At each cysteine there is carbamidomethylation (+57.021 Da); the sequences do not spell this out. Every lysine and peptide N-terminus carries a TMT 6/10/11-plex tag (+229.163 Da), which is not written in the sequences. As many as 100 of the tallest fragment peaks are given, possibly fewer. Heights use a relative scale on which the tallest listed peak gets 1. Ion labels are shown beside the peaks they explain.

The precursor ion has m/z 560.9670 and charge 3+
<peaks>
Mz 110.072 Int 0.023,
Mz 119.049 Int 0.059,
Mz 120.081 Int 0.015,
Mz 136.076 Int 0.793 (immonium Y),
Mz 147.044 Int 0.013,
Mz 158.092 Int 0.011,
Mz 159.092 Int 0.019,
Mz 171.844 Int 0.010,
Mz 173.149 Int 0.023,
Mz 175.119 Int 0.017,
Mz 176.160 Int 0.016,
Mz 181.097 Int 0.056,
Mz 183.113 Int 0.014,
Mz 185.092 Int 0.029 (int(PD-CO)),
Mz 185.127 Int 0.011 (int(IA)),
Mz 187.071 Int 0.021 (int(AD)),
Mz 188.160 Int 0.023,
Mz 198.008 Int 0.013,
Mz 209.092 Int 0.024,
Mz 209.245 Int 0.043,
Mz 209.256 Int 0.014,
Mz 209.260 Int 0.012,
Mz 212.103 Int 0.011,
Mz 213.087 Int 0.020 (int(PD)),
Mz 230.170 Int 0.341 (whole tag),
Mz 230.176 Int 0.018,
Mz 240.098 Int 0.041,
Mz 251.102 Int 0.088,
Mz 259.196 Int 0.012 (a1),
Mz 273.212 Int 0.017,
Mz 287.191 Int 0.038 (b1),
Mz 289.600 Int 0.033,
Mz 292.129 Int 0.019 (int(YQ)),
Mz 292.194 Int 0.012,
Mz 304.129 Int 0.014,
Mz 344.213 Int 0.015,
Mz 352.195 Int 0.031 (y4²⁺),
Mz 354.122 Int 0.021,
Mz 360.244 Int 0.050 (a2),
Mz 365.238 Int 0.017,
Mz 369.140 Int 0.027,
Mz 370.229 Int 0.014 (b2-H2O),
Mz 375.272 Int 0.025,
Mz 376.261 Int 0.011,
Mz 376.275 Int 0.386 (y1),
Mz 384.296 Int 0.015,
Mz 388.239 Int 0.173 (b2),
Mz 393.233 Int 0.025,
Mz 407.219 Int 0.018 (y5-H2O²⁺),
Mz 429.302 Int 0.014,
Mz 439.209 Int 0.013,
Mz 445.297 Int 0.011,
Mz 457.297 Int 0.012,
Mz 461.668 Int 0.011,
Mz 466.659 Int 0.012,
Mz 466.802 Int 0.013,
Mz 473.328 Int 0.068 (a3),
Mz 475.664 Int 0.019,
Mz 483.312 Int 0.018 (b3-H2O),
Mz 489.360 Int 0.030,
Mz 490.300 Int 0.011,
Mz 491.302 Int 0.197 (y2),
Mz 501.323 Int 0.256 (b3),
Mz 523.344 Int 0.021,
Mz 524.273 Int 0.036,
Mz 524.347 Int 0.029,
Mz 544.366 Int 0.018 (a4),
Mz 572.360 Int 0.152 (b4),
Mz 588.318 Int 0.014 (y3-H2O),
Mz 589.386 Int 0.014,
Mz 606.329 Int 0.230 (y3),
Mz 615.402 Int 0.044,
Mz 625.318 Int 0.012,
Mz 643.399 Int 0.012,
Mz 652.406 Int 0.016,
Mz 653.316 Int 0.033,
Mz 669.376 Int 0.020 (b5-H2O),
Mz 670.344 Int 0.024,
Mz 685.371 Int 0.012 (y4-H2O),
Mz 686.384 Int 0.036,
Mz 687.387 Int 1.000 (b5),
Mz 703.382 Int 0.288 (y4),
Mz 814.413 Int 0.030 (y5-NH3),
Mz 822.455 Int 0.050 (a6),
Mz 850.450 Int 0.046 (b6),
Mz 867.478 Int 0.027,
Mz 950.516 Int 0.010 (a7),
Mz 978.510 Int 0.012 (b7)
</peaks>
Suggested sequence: GTIADYQPDDK
Confidence in the match: 0.99
Modified residues: only the fixed ones
Calculated mass: 1679.8772 Da
Precursor mass error: +1.2 ppm
Intensity explained: 78%
Bond coverage: 10 of 10
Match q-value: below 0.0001
Protein's organism: Homo sapiens
Observed mass: 1679.879 Da
Order not fixed by the main ion series: none

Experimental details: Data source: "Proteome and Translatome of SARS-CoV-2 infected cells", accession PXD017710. Sample origin: Homo sapiens. The sample: run type: fraction series; material: cells; fraction: 2. The enzyme used for digestion was trypsin. MS instrument: Q Exactive HF | fragmentation: HCD.